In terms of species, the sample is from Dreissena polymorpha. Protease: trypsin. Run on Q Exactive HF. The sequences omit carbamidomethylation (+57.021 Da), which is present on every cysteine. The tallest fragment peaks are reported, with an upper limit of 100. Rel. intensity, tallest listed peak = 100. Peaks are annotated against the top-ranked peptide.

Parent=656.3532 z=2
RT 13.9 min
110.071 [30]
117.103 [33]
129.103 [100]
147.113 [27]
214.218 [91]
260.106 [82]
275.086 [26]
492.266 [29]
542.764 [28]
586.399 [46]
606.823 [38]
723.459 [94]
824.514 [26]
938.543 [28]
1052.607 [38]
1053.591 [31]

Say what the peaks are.
imm H: 110.071
y1-18: 129.103
y1: 147.113
b2: 260.106
y5: 586.399
y10^2: 606.823
y6: 723.459
y7: 824.514
y8: 938.543
y9: 1052.607

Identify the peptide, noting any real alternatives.
VCNNTHGLIRK
Probability correct: 0.99

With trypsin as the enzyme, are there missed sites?
Missed sites: 1, after R10.

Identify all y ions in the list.
y1, y5, y6, y7, y8, y9 and y10.

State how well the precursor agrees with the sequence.
theoretical_mz=656.3511; error=+3.1 ppm.

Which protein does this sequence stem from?
Small ribosomal subunit protein uS14 (DPMN_088642, A0A9D4KWK6), residues 23 to 33.